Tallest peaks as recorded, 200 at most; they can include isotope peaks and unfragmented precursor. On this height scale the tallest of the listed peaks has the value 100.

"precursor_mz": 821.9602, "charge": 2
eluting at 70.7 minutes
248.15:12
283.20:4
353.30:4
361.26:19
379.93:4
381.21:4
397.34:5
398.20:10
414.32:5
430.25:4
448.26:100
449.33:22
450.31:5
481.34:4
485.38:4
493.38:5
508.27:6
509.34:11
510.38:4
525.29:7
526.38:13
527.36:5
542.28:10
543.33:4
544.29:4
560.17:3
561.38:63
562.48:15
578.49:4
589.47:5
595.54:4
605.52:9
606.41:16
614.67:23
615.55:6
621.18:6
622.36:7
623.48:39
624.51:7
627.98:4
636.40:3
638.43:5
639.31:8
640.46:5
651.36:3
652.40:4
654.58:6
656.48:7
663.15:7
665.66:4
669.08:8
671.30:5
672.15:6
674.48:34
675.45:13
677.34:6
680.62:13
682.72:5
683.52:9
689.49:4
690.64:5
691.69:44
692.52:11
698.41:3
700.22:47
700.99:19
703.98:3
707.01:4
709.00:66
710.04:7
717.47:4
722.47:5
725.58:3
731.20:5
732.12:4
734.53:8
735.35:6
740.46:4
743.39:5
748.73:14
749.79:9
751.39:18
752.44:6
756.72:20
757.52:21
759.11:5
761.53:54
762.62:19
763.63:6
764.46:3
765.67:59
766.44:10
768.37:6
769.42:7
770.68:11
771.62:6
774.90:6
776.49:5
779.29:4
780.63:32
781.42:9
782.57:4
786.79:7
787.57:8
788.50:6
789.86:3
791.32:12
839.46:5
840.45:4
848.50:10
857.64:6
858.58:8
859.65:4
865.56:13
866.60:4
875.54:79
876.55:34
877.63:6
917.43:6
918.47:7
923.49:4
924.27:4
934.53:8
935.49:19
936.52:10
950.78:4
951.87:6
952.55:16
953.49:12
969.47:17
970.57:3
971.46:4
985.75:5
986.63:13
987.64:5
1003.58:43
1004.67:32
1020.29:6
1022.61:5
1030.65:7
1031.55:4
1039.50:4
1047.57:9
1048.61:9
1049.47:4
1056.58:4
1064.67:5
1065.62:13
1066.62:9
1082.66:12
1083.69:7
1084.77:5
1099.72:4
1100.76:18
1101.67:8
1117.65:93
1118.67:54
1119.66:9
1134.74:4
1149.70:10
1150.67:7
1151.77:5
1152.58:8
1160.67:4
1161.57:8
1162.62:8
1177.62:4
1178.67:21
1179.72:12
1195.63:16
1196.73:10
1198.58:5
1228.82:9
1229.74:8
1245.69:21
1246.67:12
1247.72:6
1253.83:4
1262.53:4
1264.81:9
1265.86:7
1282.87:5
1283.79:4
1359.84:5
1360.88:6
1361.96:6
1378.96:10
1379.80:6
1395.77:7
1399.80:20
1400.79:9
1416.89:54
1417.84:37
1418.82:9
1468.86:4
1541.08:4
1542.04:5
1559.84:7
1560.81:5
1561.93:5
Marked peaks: y(2) +TK 248.15; y(3) +L 361.26; y(4) +S 448.26; y(5) +L 561.38; y(6) +L 674.48; y(7) +S 761.53; y(8) +N 875.54; y(9) +Q 1003.58; y(10) +N 1117.65; y(11) +Q 1245.69; y(11)^2 623.48; y(12) +N 1359.84; y(12)^2 680.62; y(13) +G 1416.89; y(13)^2 709.00; y(14)^2 +I 765.67; b(4) 398.20; b(5) +Q 526.38; b(7) +NQ 768.37; b(9) +NS 969.47; b(10) +L 1082.66; b(11) +L 1195.63; b(13) +SL 1395.77; y(4)-H2O 430.25; y(6)-H2O 656.48; b(4)-NH3 381.21; b(5)-H2O 508.27; b(5)-NH3 509.34; b(6)-H2O 622.36; b(7)-NH3 751.39; b(9)-NH3 952.55; b(10)-NH3 1065.62; b(11)-H2O 1177.62; b(11)-NH3 1178.67; y(4)+i 449.33; b(5)-NH3+i 510.38; b(5)+i 527.36; y(5)+i 562.48; y(6)+i 675.45; b(7)-NH3+i 752.44; y(7)+i 762.62; y(8)+i 876.55; b(9)-NH3+i 953.49; b(9)+i 970.57; y(9)+i 1004.67; b(10)-NH3+i 1066.62; b(10)+i 1083.69; y(10)+i 1118.67; b(11)-NH3+i 1179.72; b(11)+i 1196.73; y(11)+i 1246.67; y(13)+i 1417.84
Putative peptide: IIGNQNQNSLLSLTK
Certainty: 99%
Molecular formula: C70H123N21O24
Theoretical neutral mass: 1641.9050 Da
Error: +0.5 ppm
Matched intensity: 53%
Bonds covered: 13 of 14
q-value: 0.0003
Protein: Arginine--tRNA ligase (argS, Q602D8)
Residues: 499-513
Neutral mass: 1641.906 Da
Residues the ladder does not order: T14-K15

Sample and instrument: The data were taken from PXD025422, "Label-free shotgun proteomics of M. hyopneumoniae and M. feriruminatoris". The study's record names Mesomycoplasma hyopneumoniae 232 and Mycoplasma feriruminatoris. The sample: strain: 232; material: cells; medium: Hayflick medium without glucose with 0.5% sodium pyruvate; time: 48 h growth. The digesting enzyme was trypsin. Run on LTQ Orbitrap Velos, fragmented with CID. Low-resolution MS/MS; allow 0.5 m/z on fragment masses.